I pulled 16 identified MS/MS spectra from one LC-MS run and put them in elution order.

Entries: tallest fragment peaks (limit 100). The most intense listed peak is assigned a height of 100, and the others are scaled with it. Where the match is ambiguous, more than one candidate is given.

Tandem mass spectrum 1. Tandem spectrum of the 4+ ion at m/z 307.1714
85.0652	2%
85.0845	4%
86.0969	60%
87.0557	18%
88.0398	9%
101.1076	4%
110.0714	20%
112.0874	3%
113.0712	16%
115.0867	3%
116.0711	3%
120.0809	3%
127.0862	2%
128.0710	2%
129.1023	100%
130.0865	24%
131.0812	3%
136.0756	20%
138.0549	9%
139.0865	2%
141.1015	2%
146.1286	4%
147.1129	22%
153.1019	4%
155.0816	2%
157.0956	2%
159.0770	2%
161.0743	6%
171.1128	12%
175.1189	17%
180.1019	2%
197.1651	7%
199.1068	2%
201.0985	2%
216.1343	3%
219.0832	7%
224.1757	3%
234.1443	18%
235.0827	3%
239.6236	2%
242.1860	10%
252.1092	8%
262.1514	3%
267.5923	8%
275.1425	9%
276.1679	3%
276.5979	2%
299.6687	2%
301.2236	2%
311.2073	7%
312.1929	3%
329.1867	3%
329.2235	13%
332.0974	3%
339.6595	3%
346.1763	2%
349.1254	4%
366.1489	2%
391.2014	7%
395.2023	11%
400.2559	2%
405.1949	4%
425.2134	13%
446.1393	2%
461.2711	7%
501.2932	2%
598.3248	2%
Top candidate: KISANNHNISK
Assignment confidence: 99%
Other candidates: none
Identified fragments:
147.1129: y1
234.1443: y2
461.2711: y4
598.3248: y5
299.6687: y5²⁺
242.1860: b2
400.2559: b4
129.1023: y1-H2O
130.0865: y1-NH3
216.1343: y2-H2O
405.1949: y7-NH3²⁺
224.1757: b2-H2O
311.2073: b3-H2O
312.1929: b3-NH3
101.1076: a1
301.2236: a3
366.1489: internal NNH
86.0969: immonium L/I
87.0557: immonium N
110.0714: immonium H

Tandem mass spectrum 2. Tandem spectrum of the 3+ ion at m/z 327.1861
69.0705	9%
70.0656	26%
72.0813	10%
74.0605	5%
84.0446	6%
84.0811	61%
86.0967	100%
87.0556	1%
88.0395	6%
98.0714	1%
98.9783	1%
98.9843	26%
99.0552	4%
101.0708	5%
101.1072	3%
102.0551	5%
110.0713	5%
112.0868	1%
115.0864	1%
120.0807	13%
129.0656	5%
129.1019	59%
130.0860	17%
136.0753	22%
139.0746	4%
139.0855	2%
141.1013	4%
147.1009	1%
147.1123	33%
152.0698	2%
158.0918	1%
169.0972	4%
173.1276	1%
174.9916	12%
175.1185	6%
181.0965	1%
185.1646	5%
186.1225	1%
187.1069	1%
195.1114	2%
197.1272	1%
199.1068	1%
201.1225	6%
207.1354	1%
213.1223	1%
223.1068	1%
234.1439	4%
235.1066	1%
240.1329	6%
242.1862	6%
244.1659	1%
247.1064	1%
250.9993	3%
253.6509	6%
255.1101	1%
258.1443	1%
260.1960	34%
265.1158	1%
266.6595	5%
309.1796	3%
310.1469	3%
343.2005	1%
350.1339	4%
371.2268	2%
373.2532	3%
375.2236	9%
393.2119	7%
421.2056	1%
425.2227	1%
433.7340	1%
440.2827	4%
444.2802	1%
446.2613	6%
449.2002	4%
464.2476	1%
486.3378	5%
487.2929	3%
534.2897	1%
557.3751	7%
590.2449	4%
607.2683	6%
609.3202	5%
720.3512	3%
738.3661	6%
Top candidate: IKEYADLK
Assignment confidence: 99%
Other candidates: none
Identified fragments:
147.1123: y1
74.0605: y1²⁺
260.1960: y2
375.2236: y3
446.2613: y4
609.3202: y5
738.3661: y6
433.7340: y7²⁺
242.1862: b2
371.2268: b3
534.2897: b4
720.3512: b6
129.1019: y1-H2O
130.0860: y1-NH3
425.2227: y7-NH3²⁺
350.1339: internal YAD
421.2056: internal KEY
84.0446: immonium E-H2O
84.0811: immonium K-NH3
86.0967: immonium L/I
88.0395: immonium D
101.1072: immonium K
102.0551: immonium E
136.0753: immonium Y

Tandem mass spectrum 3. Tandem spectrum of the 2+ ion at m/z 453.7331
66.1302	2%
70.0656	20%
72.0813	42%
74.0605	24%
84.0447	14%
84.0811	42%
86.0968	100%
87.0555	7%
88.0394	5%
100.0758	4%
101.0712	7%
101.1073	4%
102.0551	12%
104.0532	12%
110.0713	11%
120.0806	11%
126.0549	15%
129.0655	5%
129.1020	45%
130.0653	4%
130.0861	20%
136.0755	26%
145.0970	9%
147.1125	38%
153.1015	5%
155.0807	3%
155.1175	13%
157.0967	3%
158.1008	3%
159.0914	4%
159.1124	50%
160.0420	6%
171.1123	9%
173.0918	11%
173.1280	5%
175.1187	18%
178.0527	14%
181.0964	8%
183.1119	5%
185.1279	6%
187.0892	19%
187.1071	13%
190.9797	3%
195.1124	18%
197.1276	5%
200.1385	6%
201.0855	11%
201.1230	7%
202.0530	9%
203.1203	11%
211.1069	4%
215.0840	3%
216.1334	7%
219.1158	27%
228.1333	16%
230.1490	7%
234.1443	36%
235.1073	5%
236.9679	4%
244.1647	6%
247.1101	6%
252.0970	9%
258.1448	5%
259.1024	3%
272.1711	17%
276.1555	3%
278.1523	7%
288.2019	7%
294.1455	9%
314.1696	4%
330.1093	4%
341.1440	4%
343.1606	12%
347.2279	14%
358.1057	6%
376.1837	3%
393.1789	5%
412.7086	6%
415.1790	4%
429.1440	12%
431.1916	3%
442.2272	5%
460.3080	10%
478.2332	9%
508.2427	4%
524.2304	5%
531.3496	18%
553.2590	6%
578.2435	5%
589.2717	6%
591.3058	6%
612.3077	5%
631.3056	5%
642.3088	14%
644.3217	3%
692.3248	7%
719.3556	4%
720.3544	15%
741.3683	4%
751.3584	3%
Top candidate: SVEIAMEK
Assignment confidence: 99%
Other candidates: none
Identified fragments:
147.1125: y1
276.1555: y2
478.2332: y4
591.3058: y5
720.3544: y6
187.1071: b2
631.3056: b6
129.1020: y1-H2O
130.0861: y1-NH3
258.1448: y2-H2O
159.1124: a2
314.1696: internal EIA
72.0813: immonium V
84.0447: immonium E-H2O
84.0811: immonium K-NH3
86.0968: immonium L/I
101.1073: immonium K
102.0551: immonium E
104.0532: immonium M

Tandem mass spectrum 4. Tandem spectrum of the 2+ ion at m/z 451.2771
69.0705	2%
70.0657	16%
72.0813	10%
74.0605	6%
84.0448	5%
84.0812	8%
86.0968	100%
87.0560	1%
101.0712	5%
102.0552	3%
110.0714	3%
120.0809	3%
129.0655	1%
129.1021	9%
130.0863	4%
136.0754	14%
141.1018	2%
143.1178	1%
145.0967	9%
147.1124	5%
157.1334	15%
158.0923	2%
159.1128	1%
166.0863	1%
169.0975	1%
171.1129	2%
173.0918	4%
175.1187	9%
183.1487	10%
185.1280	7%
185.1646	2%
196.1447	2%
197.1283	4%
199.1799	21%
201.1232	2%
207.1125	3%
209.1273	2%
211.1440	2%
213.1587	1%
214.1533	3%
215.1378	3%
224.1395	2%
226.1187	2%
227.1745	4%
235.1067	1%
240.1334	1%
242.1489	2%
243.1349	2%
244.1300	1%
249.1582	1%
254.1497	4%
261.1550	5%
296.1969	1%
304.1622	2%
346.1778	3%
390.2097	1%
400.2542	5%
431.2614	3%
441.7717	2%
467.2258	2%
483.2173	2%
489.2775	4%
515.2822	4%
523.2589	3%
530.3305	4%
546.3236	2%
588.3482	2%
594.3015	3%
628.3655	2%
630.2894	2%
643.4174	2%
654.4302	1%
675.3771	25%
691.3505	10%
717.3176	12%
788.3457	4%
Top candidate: LISVVNTR
Assignment confidence: 95%
Other candidates: none
Identified fragments:
175.1187: y1
390.2097: y3
489.2775: y4
588.3482: y5
675.3771: y6
227.1745: b2
158.0923: y1-NH3
296.1969: b3-H2O
199.1799: a2
201.1232: internal IS
72.0813: immonium V
74.0605: immonium T
86.0968: immonium L/I
87.0560: immonium N

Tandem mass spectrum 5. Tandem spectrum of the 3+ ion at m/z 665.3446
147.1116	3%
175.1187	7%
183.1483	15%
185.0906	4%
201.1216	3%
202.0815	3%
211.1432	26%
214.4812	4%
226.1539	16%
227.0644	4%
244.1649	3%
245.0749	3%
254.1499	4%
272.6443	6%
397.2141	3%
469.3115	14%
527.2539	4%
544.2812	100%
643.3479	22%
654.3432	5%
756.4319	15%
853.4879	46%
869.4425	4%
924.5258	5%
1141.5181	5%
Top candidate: EDDKPKEEVAPLVPSANR
Assignment confidence: 90%
Other candidates: none
Identified fragments:
175.1187: y1
544.2812: y5
272.6443: y5²⁺
643.3479: y6
756.4319: y7
853.4879: y8
924.5258: y9
245.0749: b2
1141.5181: b10
527.2539: y5-NH3
227.0644: b2-H2O
183.1483: internal PL-CO
185.0906: internal PS
211.1432: internal PL
226.1539: internal KP
654.3432: internal PKEEVA

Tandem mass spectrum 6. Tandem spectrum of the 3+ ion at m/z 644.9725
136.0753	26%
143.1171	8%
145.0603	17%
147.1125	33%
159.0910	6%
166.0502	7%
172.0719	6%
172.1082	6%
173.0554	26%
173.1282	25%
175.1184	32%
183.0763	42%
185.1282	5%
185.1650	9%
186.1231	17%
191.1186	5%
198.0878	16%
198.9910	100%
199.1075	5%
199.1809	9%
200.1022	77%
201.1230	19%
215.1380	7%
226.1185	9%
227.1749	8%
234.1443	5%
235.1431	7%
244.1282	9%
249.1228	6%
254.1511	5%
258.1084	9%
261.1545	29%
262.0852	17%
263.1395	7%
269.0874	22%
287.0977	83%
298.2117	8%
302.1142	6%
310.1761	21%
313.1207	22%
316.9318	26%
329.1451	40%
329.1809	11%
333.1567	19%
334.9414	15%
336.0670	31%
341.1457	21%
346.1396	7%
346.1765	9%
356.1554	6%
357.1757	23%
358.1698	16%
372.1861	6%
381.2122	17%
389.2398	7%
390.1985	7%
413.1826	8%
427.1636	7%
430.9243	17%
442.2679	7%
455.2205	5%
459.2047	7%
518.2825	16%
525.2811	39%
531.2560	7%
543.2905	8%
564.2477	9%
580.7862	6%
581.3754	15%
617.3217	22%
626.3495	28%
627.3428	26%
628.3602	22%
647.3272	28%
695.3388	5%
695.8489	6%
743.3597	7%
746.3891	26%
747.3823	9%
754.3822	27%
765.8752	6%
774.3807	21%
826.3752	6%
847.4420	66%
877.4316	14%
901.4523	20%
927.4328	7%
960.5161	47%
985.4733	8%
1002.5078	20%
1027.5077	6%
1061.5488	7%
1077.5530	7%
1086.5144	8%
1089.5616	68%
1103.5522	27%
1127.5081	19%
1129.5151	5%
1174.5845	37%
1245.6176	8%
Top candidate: DGNVGTGSAATTFHNLENK
Assignment confidence: 99%
Other candidates: none
Identified fragments:
147.1125: y1
261.1545: y2
390.1985: y3
617.3217: y5
754.3822: y6
901.4523: y7
1002.5078: y8
1103.5522: y9
1174.5845: y10
1245.6176: y11
695.3388: y13²⁺
774.3807: y15²⁺
173.0554: b2
287.0977: b3
244.1282: y2-NH3
372.1861: y3-H2O
985.4733: y8-NH3
1086.5144: y9-NH3
269.0874: b3-H2O
145.0603: a2
357.1757: internal NLE
Another precursor seems to contribute: AQELTVEEIEK (2+, m/z 644.83): b2 200.1022, b3 329.1451, y3 389.2398, y4 518.2825, y5 647.3272, y6 746.3891, y7 847.4420, y9 1089.5616

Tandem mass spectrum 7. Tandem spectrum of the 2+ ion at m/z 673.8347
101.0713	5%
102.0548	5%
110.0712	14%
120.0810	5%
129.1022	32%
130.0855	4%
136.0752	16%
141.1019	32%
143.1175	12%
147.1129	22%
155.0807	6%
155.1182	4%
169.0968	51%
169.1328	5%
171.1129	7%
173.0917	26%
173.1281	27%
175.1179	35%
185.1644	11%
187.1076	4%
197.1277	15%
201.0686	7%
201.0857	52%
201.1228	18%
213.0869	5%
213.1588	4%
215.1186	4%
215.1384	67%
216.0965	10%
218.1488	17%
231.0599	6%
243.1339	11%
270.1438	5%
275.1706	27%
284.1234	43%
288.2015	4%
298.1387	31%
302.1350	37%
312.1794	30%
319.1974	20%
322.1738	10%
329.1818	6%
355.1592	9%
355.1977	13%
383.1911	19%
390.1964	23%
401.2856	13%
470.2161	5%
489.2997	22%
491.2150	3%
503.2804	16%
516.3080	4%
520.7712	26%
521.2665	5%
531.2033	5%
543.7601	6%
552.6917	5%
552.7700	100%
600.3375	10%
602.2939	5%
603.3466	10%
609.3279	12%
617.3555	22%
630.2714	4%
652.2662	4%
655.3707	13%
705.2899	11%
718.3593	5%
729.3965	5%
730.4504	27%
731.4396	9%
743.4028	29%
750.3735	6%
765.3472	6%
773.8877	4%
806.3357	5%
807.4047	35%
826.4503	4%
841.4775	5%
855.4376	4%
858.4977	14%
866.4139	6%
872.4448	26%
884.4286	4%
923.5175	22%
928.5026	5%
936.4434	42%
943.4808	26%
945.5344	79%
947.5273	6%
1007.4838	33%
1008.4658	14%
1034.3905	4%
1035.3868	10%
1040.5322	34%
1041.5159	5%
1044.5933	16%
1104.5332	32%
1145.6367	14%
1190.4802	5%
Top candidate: ELPAEGM(ox)SDLIR
Assignment confidence: 99%
Other candidates: none
Identified fragments:
175.1179: y1
288.2015: y2
401.2856: y3
516.3080: y4
603.3466: y5
750.3735: y6
807.4047: y7
936.4434: y8
1007.4838: y9
1104.5332: y10
552.7700: y10²⁺
243.1339: b2
743.4028: y7-CH4SO
872.4448: y8-CH4SO
943.4808: y9-CH4SO
1040.5322: y10-CH4SO
520.7712: y10-CH4SO²⁺
543.7601: y10-H2O²⁺
322.1738: b3-H2O
102.0548: a1
215.1384: a2
298.1387: internal PAE
355.1592: internal PAEG
Another precursor seems to contribute: AETVSQLQGLTAK (2+, m/z 673.37): y1 147.1129, b2 201.0857, y2 218.1488, b3 302.1350, y3 319.1974, y5 489.2997, y8 858.4977, y9 945.5344

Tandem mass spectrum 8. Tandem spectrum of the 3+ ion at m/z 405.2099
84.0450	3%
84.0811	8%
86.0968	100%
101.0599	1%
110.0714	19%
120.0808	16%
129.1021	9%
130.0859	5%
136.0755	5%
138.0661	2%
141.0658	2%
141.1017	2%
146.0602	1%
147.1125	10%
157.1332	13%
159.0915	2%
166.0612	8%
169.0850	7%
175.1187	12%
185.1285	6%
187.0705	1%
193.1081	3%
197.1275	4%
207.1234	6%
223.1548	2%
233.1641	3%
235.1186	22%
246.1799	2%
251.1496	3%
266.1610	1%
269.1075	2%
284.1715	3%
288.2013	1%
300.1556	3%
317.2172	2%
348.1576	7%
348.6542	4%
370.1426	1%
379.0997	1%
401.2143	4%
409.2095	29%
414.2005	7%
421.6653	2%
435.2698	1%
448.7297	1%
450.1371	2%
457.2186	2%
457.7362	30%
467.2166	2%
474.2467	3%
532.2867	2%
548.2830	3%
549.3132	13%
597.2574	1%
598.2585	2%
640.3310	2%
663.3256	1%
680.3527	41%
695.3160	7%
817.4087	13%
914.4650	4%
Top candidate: LADPHMNFIR
Assignment confidence: 99%
Other candidates: none
Identified fragments:
175.1187: y1
288.2013: y2
435.2698: y3
549.3132: y4
680.3527: y5
817.4087: y6
409.2095: y6²⁺
914.4650: y7
457.7362: y7²⁺
185.1285: b2
300.1556: b3
532.2867: y4-NH3
663.3256: y5-NH3
157.1332: a2
187.0705: internal AD
207.1234: internal PH-CO
235.1186: internal PH
269.1075: internal HM
86.0968: immonium L/I
110.0714: immonium H
120.0808: immonium F

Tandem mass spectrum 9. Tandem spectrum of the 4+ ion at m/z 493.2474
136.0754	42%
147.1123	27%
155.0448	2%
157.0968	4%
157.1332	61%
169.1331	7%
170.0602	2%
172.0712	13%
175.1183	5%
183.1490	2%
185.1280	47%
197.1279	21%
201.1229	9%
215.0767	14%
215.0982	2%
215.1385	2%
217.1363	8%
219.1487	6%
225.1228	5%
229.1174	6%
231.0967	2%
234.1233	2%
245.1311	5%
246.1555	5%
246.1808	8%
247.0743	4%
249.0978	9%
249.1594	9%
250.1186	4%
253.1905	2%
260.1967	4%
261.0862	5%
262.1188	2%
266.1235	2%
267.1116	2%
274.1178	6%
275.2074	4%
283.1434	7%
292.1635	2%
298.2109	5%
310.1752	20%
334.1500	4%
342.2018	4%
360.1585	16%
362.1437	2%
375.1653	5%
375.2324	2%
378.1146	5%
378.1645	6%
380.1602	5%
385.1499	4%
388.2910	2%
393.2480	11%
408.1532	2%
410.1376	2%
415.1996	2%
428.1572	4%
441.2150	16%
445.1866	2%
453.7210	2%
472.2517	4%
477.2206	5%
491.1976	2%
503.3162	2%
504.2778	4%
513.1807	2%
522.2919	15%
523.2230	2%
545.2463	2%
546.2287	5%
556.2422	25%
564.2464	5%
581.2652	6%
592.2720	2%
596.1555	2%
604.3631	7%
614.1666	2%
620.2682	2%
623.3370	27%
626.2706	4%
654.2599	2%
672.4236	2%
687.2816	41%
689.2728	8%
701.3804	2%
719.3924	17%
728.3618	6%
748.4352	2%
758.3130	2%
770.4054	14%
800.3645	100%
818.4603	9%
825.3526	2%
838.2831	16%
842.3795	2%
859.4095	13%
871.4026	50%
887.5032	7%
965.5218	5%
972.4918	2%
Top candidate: QHLDSFNYFVDTDLKK
Assignment confidence: 99%
Other candidates: none
Identified fragments:
147.1123: y1
275.2074: y2
388.2910: y3
503.3162: y4
604.3631: y5
719.3924: y6
818.4603: y7
965.5218: y8
266.1235: b2
581.2652: b5
842.3795: b7
701.3804: y6-H2O
249.0978: b2-NH3
564.2464: b5-NH3
825.3526: b7-NH3
136.0754: immonium Y

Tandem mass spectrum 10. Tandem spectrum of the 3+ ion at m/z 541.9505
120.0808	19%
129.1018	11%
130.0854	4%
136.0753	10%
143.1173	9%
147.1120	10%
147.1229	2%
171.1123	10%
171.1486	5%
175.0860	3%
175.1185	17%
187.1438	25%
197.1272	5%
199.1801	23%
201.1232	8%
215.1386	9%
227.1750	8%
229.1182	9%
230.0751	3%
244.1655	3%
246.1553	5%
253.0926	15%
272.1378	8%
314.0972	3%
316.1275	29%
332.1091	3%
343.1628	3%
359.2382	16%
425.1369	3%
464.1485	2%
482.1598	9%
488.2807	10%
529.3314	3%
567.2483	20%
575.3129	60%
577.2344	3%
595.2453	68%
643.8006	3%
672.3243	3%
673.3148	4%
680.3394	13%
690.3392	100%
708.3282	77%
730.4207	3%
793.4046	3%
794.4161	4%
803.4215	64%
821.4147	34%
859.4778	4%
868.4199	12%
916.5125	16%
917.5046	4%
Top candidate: DHGDGILLIDSEIAR
Assignment confidence: 99%
Other candidates: none
Identified fragments:
175.1185: y1
246.1553: y2
359.2382: y3
488.2807: y4
575.3129: y5
690.3392: y6
803.4215: y7
916.5125: y8
253.0926: b2
425.1369: b4
482.1598: b5
595.2453: b6
708.3282: b7
821.4147: b8
672.3243: y6-H2O
673.3148: y6-NH3
464.1485: b5-H2O
577.2344: b6-H2O
567.2483: a6
143.1173: internal GI-CO
171.1123: internal GI
199.1801: internal IL-CO
201.1232: internal ID-CO
227.1750: internal IL
229.1182: internal ID
230.0751: internal GDG
314.0972: internal DSE-H2O
332.1091: internal DSE
343.1628: internal GDGI

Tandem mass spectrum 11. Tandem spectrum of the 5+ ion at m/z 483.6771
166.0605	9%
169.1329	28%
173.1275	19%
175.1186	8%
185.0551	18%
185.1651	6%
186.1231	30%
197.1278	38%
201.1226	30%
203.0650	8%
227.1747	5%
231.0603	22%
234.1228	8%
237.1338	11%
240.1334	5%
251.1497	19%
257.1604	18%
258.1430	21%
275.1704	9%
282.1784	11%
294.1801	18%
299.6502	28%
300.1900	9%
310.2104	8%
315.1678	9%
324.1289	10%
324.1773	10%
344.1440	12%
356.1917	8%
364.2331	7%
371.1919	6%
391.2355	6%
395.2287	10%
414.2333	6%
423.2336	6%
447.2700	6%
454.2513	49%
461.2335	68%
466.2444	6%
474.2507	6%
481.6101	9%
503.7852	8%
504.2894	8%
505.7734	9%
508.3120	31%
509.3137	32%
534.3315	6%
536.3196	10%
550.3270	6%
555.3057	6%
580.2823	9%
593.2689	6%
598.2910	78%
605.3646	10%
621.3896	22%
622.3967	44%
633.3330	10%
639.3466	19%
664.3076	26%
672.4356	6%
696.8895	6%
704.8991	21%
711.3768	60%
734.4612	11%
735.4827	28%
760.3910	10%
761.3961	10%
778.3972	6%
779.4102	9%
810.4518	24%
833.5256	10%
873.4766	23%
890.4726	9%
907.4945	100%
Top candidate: VGKENFALIHVSLVPVIHGEQK
Assignment confidence: 90%
Other candidates: none
Identified fragments:
275.1704: y2
461.2335: y4
598.2910: y5
299.6502: y5²⁺
711.3768: y6
356.1917: y6²⁺
810.4518: y7
907.4945: y8
454.2513: y8²⁺
503.7852: y9²⁺
481.6101: y13³⁺
414.2333: b4
555.3057: b10²⁺
704.8991: b13²⁺
257.1604: y2-H2O
258.1430: y2-NH3
580.2823: y5-H2O
890.4726: y8-NH3
639.3466: b12-H2O²⁺
169.1329: internal VP-CO
173.1275: internal SL-CO
186.1231: internal GK
197.1278: internal VP
201.1226: internal SL
227.1747: internal LI
237.1338: internal HV
251.1497: internal IH
282.1784: internal VSL-H2O
300.1900: internal VSL
310.2104: internal LVP
315.1678: internal GKE
324.1289: internal HGE
364.2331: internal LIH
447.2700: internal PVIH
504.2894: internal PVIHG
633.3330: internal PVIHGE

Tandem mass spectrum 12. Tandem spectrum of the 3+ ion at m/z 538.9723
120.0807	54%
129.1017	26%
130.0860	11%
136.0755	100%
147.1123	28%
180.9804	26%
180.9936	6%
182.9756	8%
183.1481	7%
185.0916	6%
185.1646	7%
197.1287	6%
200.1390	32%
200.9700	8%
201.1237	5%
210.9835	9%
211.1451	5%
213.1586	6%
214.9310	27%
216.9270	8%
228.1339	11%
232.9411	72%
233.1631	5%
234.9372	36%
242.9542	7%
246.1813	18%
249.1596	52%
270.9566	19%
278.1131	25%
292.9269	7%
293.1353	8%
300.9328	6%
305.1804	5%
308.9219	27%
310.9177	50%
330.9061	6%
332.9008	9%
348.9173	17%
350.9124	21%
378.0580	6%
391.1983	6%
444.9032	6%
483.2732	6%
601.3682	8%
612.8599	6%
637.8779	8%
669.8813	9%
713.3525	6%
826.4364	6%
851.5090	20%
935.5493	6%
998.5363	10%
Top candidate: IYNILM(ox)HINQIVK
Assignment confidence: 99%
Other candidates: none
Identified fragments:
147.1123: y1
246.1813: y2
601.3682: y5
851.5090: y7
998.5363: y8
612.8599: y10²⁺
669.8813: y11²⁺
391.1983: b3
129.1017: y1-H2O
130.0860: y1-NH3
637.8779: y11-CH4SO²⁺
249.1596: a2
136.0755: immonium Y

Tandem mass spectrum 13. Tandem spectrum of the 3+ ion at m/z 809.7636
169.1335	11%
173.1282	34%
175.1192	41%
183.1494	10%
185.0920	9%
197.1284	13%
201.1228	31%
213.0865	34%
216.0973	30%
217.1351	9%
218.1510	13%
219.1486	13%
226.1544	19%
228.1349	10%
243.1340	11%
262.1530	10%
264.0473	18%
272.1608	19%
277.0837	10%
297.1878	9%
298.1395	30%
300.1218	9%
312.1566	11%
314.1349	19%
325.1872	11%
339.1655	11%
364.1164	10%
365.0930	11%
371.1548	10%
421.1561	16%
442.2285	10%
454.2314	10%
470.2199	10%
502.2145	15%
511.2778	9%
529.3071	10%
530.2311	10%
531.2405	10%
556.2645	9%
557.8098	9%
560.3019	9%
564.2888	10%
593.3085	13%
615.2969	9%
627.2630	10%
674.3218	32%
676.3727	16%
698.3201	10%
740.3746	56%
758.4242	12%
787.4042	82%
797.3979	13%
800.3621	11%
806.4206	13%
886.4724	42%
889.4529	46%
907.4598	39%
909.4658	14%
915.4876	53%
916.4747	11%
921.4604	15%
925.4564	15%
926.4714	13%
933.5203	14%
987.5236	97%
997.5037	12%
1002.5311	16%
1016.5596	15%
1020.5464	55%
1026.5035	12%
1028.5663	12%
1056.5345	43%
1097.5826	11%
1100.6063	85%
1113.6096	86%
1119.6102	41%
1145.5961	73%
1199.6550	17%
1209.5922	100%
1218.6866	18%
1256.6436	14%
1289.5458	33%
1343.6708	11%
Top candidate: LAQHNIETLVVPDSAVFALM(ox)SR
Assignment confidence: 98%
Other candidates: none
Identified fragments:
175.1192: y1
262.1530: y2
593.3085: y5
740.3746: y6
997.5037: y9
1209.5922: y11
564.2888: b5
806.4206: b7
907.4598: b8
454.2314: b8²⁺
1020.5464: b9
1119.6102: b10
560.3019: b10²⁺
1218.6866: b11
529.3071: y5-CH4SO
676.3727: y6-CH4SO
933.5203: y9-CH4SO
1145.5961: y11-CH4SO
889.4529: b8-H2O
1002.5311: b9-H2O
909.4658: b17-NH3²⁺
312.1566: internal VPD
371.1548: internal PDSA

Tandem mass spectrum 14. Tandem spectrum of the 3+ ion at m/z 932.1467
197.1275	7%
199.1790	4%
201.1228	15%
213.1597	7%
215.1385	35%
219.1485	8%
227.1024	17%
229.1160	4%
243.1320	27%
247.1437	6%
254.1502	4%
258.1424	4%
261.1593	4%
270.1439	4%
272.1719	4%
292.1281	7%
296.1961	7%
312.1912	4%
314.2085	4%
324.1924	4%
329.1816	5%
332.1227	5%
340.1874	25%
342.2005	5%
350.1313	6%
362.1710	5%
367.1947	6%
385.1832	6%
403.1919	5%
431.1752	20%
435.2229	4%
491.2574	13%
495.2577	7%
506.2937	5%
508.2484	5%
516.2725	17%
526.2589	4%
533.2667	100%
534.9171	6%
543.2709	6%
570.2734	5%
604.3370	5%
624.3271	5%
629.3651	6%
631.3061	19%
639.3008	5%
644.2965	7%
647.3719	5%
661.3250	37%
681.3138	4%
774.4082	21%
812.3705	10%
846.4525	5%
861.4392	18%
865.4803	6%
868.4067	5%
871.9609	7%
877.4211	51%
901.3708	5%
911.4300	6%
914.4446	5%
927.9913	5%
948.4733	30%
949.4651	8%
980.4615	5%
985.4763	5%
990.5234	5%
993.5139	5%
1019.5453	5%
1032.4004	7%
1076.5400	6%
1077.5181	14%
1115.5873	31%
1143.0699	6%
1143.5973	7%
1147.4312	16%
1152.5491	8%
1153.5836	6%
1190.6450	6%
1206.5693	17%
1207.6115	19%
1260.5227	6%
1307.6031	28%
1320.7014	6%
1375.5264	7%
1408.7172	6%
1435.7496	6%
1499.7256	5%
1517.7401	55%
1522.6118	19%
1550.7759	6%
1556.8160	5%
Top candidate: VFSSILPELYQPLTEESSLQPSSSR
Assignment confidence: 90%
Other candidates: none
Identified fragments:
533.2667: y5
661.3250: y6
774.4082: y7
861.4392: y8
948.4733: y9
1077.5181: y10
1307.6031: y12
1517.7401: y14
247.1437: b2
647.3719: b6
644.2965: y6-NH3
1499.7256: y14-H2O
629.3651: b6-H2O
219.1485: a2
296.1961: internal SIL-H2O
312.1912: internal PLT
314.2085: internal SIL
329.1816: internal SLQ
340.1874: internal LPE
435.2229: internal FSSI
570.2734: internal PLTEE
631.3061: internal PELYQ

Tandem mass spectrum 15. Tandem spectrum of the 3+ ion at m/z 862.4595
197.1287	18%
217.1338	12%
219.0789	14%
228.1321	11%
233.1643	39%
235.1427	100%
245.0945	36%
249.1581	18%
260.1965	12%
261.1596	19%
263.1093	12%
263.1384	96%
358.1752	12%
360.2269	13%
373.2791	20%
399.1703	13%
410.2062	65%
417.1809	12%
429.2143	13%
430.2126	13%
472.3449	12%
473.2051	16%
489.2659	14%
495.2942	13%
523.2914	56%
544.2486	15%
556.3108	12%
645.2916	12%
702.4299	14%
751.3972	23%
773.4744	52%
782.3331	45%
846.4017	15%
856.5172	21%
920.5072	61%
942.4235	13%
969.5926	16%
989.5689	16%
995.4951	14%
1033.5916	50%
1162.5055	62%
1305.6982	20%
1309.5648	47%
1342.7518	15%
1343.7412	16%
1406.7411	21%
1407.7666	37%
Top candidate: YVFLLDPM(ox)LATGGSAIM(ox)ATEVLIK
Assignment confidence: 99%
Other candidates: none
Identified fragments:
260.1965: y2
373.2791: y3
472.3449: y4
702.4299: y6
773.4744: y7
920.5072: y8
1033.5916: y9
1305.6982: y13
1406.7411: y14
263.1384: b2
410.2062: b3
523.2914: b4
751.3972: b6
995.4951: b8
969.5926: y9-CH4SO
1342.7518: y14-CH4SO
235.1427: a2
495.2942: a4
219.0789: internal M(ox)A
233.1643: internal FL-CO
245.0945: internal PM(ox)
261.1596: internal FL
358.1752: internal PM(ox)L
360.2269: internal VFL
429.2143: internal PM(ox)LA
473.2051: internal LDPM(ox)
489.2659: internal FLLD

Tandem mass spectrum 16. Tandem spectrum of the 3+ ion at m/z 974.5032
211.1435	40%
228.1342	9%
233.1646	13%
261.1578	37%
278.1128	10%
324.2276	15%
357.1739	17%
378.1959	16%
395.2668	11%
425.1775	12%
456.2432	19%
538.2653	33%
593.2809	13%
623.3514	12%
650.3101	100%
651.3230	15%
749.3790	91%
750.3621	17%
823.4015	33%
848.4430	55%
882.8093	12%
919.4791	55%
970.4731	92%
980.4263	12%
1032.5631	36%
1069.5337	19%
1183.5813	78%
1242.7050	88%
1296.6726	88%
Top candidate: LQDVMYDSGIDTLDLPILAVVGSQSSGK
Assignment confidence: 90%
Other candidates: none
Identified fragments:
378.1959: y4
593.2809: y6
650.3101: y7
749.3790: y8
848.4430: y9
919.4791: y10
1032.5631: y11
1242.7050: y13
357.1739: b3
456.2432: b4
211.1435: internal LP
324.2276: internal LPI

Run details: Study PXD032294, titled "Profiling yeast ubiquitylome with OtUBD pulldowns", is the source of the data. The analysed material came from Saccharomyces cerevisiae. Cleavage enzyme: trypsin. The instrument in this experiment was Q Exactive.